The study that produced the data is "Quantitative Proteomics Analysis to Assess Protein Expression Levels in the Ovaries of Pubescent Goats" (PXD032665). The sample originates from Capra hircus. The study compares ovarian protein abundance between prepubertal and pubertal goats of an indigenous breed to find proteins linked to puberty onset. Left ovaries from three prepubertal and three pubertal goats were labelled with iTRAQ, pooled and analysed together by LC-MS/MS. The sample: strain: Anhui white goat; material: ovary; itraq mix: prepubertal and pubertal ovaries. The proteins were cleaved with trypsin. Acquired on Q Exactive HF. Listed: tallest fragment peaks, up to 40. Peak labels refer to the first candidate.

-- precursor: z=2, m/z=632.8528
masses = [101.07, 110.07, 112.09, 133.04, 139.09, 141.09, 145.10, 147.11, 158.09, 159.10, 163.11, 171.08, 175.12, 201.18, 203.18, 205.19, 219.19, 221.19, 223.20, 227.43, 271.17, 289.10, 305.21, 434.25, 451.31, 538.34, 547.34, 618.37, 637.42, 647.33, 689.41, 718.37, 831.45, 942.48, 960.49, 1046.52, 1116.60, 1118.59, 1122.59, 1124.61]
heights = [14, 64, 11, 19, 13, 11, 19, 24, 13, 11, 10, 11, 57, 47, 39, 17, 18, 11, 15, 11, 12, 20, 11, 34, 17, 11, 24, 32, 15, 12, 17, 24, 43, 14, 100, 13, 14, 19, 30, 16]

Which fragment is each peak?
Q immonium = 101.07, R-NH3 immonium = 112.09, C(cam) immonium = 133.04, y1-NH3 = 158.09, y1 = 175.12, y2-NH3 = 271.17, internal C[Carbamidomethyl]Q = 289.10, b1 = 434.25, b2 = 547.34, b3 = 618.37, y5 = 647.33, b4 = 689.41, y6 = 718.37, y7 = 831.45, b6-NH3 = 960.49

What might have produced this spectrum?
1. [iTRAQ8plex]-ELAAC[Carbamidomethyl]QLR: secure, 98%

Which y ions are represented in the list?
y1, y5, y6 and y7.

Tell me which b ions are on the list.
b1, b2, b3 and b4.